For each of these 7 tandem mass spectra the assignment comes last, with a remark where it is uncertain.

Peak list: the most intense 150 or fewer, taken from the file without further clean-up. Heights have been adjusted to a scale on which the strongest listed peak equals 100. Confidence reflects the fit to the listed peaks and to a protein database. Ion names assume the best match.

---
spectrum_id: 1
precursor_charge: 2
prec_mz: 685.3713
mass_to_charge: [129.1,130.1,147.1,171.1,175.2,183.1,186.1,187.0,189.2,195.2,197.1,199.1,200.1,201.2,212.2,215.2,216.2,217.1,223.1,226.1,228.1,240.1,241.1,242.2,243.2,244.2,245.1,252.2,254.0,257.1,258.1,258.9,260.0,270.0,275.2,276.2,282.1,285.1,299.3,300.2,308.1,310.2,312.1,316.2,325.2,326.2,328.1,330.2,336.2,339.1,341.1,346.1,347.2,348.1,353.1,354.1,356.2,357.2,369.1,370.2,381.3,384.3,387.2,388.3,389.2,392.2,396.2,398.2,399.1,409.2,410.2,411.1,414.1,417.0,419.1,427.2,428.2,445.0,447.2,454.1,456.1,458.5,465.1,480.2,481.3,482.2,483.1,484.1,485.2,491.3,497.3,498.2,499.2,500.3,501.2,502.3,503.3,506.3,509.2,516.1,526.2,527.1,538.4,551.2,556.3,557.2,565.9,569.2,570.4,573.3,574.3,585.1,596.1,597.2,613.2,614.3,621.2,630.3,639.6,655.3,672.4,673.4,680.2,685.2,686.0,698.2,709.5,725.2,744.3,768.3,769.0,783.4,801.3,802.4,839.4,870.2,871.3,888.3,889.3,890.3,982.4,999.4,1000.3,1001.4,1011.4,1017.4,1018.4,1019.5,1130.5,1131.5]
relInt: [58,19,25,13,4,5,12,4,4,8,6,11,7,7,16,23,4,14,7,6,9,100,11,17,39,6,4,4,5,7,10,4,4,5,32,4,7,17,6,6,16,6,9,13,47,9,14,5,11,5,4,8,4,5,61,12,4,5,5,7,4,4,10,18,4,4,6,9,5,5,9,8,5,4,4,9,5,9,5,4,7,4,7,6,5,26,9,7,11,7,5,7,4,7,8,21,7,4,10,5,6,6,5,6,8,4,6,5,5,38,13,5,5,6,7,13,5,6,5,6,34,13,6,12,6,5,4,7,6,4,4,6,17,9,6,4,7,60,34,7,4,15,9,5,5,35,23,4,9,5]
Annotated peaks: 147.1 (y_1+ +K); 275.2 (y_2+ +K); 388.3 (y_3+ +L); 502.3 (y_4+ +N); 573.3 (y_5+ +A); 672.4 (y_6+ +V); 801.3 (y_7+ +E); 888.3 (y_8+ +S); 1017.4 (y_9+ +E); 509.2 (y_9++); 1130.5 (y_10+ +I); 240.1 (b_2+ +(-17.03)-QQ); 353.1 (b_3+ +I); 482.2 (b_4+ +E); 569.2 (b_5+ +S); 698.2 (b_6+ +E); 982.4 (b_9+ +VAN); 129.1 (y_1-H2O+); 257.1 (y_2-H2O+); 258.1 (y_2-NH3+); 370.2 (y_3-H2O+); 485.2 (y_4-NH3+); 556.3 (y_5-NH3+); 783.4 (y_7-H2O+); 223.1 (b_2-NH3+); 336.2 (b_3-NH3+); 465.1 (b_4-NH3+); 551.2 (b_5-H2O+); 680.2 (b_6-H2O+); 212.2 (a_2+); 325.2 (a_3+); 354.1 (b_3+ M+1); 389.2 (y_3+ M+1); 483.1 (b_4+ M+1); 503.3 (y_4+ M+1); 574.3 (y_5+ M+1); 673.4 (y_6+ M+1); 802.4 (y_7+ M+1); 889.3 (y_8+ M+1); 1018.4 (y_9+ M+1); 1131.5 (y_10+ M+1)
Ranking: {"(-17.03)-QQIESEVANLKK": "99%"}
PTMs: ammonia loss on the N-terminus
Chemical formula: C59H100N16O21
Precursor mass error: +2.3 ppm
Matched intensity: 51%
Source protein: COP9 signalosome complex subunit 7a (Cops7a, Q9CZ04)
Observed mass: 1368.728 Da

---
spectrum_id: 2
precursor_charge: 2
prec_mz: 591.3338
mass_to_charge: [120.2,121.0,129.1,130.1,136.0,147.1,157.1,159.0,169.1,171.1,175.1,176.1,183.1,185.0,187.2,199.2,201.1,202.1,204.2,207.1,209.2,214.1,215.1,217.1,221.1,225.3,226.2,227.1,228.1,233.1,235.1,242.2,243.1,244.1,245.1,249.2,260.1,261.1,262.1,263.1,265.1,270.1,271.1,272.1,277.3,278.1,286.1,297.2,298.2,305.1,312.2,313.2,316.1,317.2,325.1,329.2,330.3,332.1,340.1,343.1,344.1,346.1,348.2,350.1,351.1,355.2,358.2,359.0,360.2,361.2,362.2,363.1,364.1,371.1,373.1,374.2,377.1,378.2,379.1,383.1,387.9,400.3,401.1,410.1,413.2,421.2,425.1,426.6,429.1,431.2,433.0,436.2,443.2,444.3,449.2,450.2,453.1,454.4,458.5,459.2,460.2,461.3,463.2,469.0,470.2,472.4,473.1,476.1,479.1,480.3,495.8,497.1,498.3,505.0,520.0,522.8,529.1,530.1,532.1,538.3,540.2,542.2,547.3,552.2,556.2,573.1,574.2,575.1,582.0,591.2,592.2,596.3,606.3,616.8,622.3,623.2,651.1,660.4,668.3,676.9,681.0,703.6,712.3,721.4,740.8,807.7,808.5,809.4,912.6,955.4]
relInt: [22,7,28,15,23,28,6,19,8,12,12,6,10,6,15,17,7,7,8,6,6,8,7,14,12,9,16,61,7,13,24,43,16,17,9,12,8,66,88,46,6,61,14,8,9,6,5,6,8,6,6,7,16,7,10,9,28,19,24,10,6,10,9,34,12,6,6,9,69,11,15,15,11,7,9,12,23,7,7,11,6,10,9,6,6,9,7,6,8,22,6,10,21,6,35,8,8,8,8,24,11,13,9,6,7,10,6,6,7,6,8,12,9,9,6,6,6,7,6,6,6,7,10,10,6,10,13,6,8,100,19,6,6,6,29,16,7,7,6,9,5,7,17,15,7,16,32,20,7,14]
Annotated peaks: 147.1 (y_1+ +K); 261.1 (y_2+ +N); 360.2 (y_3+ +V); 459.2 (y_4+ +V); 622.3 (y_5+ +Y); 721.4 (y_6+ +V); 808.5 (y_7+ +S); 955.4 (y_8+ +F); 227.1 (b_2+ +(+42.01)-AI); 374.2 (b_3+ +F); 461.3 (b_4+ +S); 129.1 (y_1-H2O+); 244.1 (y_2-NH3+); 343.1 (y_3-NH3+); 209.2 (b_2-H2O+); 443.2 (b_4-H2O+); 542.2 (b_5-H2O+); 199.2 (a_2+); 346.1 (a_3+); 120.2 (immonium F); 136.0 (immonium Y); 361.2 (y_3+ M+1); 444.3 (b_4-H2O+ M+1); 809.4 (y_7+ M+1)
Ranking: {"(+42.01)-AIFSVYVVNK": "99%"}
PTMs: acetylation on the N-terminus
Chemical formula: C57H88N12O15
Precursor mass error: +3.2 ppm
Matched intensity: 27%
Source protein: Trafficking protein particle complex subunit 4 (Trappc4, Q9ES56)
Observed mass: 1180.653 Da

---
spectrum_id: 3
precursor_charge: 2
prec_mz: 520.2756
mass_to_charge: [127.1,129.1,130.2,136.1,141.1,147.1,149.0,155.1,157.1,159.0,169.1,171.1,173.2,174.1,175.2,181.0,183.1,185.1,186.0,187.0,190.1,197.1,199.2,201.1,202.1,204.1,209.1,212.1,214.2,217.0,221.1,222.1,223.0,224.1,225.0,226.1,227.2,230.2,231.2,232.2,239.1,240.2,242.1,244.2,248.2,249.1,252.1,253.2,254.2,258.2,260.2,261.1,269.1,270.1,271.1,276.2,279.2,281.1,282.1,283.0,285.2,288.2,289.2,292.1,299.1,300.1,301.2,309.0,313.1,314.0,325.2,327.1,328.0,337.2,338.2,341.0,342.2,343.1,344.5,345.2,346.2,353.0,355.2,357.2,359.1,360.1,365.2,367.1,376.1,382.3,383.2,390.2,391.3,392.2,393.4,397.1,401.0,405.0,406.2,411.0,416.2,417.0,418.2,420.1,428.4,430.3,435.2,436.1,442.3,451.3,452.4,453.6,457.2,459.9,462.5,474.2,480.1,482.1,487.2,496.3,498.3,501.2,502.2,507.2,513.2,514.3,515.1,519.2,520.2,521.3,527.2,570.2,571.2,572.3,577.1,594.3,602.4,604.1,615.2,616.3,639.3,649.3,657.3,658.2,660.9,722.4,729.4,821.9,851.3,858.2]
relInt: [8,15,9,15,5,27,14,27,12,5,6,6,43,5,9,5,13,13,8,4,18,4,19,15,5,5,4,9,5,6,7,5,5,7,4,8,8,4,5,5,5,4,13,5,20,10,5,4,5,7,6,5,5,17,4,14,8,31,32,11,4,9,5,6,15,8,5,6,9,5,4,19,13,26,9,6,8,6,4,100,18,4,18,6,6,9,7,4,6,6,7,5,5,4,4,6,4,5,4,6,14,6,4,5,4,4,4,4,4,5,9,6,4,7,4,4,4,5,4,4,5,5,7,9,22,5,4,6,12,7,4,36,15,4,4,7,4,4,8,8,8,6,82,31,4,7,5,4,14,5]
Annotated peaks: 147.1 (y_1+ +K); 248.2 (y_2+ +T); 345.2 (y_3+ +P); 416.2 (y_4+ +A); 513.2 (y_5+ +P); 570.2 (y_6+ +G); 657.3 (y_7+ +S); 183.1 (b_2+ +(-17.03)-QA); 270.1 (b_3+ +S); 383.2 (b_4+ +I); 527.2 (b_6+ +SG); 129.1 (y_1-H2O+); 230.2 (y_2-H2O+); 639.3 (y_7-H2O+); 252.1 (b_3-H2O+); 365.2 (b_4-H2O+); 155.1 (a_2+); 242.1 (a_3+); 355.2 (a_4+); 514.3 (y_5+ M+1); 571.2 (y_6+ M+1); 658.2 (y_7+ M+1)
Ranking: {"(-17.03)-QASISGPAPTK": "99%"}
PTMs: ammonia loss on the N-terminus
Chemical formula: C45H74N12O16
Precursor mass error: +2.0 ppm
Matched intensity: 33%
Source protein: Synapsin-1 (Syn1, O88935)
Observed mass: 1038.537 Da

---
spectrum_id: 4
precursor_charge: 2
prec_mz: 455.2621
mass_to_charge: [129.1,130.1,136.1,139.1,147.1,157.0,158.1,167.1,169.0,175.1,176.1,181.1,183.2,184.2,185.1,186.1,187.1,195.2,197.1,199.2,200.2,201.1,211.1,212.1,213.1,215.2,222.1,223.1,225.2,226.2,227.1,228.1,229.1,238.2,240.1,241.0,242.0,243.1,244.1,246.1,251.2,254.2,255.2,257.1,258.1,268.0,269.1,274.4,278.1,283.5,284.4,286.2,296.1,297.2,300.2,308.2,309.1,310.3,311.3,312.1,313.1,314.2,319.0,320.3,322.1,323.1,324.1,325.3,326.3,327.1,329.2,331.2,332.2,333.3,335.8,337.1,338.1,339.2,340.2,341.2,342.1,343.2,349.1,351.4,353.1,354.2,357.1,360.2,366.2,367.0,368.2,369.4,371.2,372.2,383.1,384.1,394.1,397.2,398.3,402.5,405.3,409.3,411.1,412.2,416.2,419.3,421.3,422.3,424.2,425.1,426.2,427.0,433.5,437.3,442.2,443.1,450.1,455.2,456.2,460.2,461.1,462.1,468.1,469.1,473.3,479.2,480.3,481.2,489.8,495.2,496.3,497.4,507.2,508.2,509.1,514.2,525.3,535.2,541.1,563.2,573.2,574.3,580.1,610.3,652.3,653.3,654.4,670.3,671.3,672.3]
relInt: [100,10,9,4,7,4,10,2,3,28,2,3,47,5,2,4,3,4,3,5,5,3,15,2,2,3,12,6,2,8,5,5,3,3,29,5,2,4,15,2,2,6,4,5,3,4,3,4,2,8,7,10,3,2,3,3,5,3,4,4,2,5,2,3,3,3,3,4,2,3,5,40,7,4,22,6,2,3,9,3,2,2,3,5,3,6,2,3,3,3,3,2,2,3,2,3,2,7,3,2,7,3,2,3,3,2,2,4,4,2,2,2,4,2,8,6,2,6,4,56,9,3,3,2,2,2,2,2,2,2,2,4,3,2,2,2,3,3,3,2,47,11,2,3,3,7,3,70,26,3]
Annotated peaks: 175.1 (y_1+ +R); 331.2 (y_3+ +GV); 460.2 (y_4+ +E); 573.2 (y_5+ +I); 670.3 (y_6+ +P); 335.8 (y_6++); 240.1 (b_2+ +(-17.03)-QK); 337.1 (b_3+ +P); 158.1 (y_1-NH3+); 222.1 (b_2-H2O+); 461.1 (y_4+ M+1); 574.3 (y_5+ M+1); 671.3 (y_6+ M+1)
Ranking: {"(-17.03)-QKPIEGVR": "99%"}
PTMs: ammonia loss on the N-terminus
Chemical formula: C40H68N12O12
Precursor mass error: +1.8 ppm
Matched intensity: 36%
Source protein: Iron-sulfur cluster transfer protein NUBPL (Nubpl, Q9CWD8)
Observed mass: 908.510 Da

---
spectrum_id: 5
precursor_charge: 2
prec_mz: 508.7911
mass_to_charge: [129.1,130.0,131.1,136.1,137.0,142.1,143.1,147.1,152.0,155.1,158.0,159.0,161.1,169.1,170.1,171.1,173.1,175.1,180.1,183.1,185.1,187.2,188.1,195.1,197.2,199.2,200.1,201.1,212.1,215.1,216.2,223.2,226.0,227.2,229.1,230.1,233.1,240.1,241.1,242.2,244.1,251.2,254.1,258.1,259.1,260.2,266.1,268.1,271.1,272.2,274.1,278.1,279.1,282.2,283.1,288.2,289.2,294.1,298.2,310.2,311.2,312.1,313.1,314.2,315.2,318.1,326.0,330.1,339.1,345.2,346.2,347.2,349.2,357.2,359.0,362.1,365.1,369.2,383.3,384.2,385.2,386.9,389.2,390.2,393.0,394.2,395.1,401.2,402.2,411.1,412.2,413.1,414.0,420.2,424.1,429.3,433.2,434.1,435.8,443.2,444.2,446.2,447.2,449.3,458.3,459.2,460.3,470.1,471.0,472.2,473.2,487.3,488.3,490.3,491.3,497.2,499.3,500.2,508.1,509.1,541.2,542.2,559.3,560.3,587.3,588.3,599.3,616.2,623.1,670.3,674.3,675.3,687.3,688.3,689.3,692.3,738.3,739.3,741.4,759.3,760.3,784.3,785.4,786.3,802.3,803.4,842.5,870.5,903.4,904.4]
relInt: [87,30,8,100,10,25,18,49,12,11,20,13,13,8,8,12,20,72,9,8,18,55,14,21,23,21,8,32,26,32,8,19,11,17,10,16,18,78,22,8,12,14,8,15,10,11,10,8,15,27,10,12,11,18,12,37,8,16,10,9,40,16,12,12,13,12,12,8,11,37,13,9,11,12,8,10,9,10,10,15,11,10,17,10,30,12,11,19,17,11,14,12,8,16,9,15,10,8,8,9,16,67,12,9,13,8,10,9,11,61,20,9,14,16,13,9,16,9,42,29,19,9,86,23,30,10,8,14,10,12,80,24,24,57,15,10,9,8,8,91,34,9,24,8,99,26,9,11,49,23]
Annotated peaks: 175.1 (y_1+ +R); 288.2 (y_2+ +L); 401.2 (y_3+ +L); 472.2 (y_4+ +A); 559.3 (y_5+ +S); 688.3 (y_6+ +E); 345.2 (y_6++); 759.3 (y_7+ +A); 258.1 (b_2+ +(+42.01)-SK); 616.2 (b_6+); 842.5 (b_8+ +LL); 240.1 (b_2-H2O+); 311.2 (b_3-H2O+); 230.1 (a_2+); 473.2 (y_4+ M+1); 560.3 (y_5+ M+1); 689.3 (y_6+ M+1); 760.3 (y_7+ M+1)
Ranking: {"(+42.01)-SKAESALLR": "98%"}
PTMs: acetylation on the N-terminus
Chemical formula: C43H77N13O15
Precursor mass error: +1.4 ppm
Matched intensity: 24%
Source protein: Coiled-coil and C2 domain-containing protein 2A (Cc2d2a, Q8CFW7)
Observed mass: 1015.568 Da

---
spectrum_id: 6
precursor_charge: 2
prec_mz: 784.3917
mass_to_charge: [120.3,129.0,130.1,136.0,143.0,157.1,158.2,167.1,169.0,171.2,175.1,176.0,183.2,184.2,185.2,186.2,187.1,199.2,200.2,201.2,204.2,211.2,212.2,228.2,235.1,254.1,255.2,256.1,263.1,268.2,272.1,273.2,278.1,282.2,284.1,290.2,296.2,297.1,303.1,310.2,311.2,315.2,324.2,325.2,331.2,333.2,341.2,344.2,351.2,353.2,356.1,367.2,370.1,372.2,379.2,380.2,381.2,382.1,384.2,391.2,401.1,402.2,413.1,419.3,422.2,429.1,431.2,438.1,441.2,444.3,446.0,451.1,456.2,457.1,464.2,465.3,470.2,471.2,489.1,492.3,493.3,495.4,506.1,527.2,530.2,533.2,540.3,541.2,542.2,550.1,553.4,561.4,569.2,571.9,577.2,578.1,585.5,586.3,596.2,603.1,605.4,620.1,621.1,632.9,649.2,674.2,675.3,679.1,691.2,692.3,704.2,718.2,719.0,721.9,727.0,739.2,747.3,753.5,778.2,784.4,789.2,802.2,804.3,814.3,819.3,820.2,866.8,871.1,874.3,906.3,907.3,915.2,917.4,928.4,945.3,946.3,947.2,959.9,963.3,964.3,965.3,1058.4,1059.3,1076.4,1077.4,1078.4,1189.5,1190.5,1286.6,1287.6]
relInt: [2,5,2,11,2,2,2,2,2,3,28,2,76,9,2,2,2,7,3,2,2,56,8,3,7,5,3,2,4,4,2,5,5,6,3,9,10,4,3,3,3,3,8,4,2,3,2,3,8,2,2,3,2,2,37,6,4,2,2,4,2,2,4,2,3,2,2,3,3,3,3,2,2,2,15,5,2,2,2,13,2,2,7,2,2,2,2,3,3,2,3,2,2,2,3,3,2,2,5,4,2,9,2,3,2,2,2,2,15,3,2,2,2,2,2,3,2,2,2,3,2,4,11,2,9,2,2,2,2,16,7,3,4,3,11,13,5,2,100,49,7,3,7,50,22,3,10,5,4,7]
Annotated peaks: 175.1 (y_1+ +R); 290.2 (y_2+ +D); 419.3 (y_3+ +E); 506.1 (y_4+ +S); 620.1 (y_5+ +N); 691.2 (y_6+ +A); 819.3 (y_7+ +Q); 906.3 (y_8+ +S); 963.3 (y_9+ +G); 1076.4 (y_10+ +I); 1189.5 (y_11+ +L); 1286.6 (y_12+ +P); 183.2 (b_2+ +(-17.03)-QA); 282.2 (b_3+ +V); 379.2 (b_4+ +P); 492.3 (b_5+ +L); 157.1 (y_1-H2O+); 489.1 (y_4-NH3+); 674.2 (y_6-NH3+); 945.3 (y_9-H2O+); 946.3 (y_9-NH3+); 1058.4 (y_10-H2O+); 254.1 (a_3+); 351.2 (a_4+); 464.2 (a_5+); 380.2 (b_4+ M+1); 493.3 (b_5+ M+1); 621.1 (y_5+ M+1); 692.3 (y_6+ M+1); 820.2 (y_7+ M+1); 907.3 (y_8+ M+1); 947.2 (y_9-NH3+ M+1); 964.3 (y_9+ M+1); 1077.4 (y_10+ M+1); 1190.5 (y_11+ M+1)
Ranking: {"(-17.03)-QAVPLIGSQANSEDR": "99%"}
PTMs: cyclisation to pyroglutamate on the N-terminus
Chemical formula: C65H106N20O25
Precursor mass error: +3.2 ppm
Matched intensity: 57%
Source protein: Cyclin-dependent kinase inhibitor 1B (Cdkn1b, P46414)
Observed mass: 1566.769 Da

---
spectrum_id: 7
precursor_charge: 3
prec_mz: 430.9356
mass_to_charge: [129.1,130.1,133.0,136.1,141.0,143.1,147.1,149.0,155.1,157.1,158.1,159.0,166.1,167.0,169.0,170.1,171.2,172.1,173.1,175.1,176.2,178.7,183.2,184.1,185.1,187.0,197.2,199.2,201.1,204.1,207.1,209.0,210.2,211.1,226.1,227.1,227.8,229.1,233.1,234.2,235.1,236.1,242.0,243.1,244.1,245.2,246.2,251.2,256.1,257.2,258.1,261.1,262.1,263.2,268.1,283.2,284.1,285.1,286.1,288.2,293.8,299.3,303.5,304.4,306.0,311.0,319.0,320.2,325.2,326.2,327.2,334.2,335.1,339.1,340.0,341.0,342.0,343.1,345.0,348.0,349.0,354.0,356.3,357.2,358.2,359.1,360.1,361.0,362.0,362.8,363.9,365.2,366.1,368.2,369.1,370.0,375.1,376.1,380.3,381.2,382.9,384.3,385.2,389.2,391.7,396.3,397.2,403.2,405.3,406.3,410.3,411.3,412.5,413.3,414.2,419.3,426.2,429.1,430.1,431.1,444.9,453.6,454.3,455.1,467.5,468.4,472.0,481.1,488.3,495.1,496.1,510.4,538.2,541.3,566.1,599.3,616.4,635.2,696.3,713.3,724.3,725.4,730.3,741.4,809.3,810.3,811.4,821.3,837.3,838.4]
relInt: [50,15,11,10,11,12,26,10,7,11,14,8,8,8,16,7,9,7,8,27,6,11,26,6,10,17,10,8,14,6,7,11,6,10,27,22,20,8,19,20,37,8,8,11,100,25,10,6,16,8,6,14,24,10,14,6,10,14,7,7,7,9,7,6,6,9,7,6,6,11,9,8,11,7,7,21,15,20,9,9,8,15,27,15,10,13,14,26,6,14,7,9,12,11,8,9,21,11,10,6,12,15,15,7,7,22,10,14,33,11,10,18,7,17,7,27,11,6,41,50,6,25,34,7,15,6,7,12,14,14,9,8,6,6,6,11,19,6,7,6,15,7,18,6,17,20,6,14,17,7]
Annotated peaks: no assignments
Ranking: no confident match
Observed mass: 1289.785 Da

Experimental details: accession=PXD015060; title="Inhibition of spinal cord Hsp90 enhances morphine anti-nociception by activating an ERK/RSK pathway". The sample is from Mus musculus. The instrument in this experiment was Orbitrap Fusion Lumos. Low-resolution MS/MS; allow 0.5 m/z on fragment masses.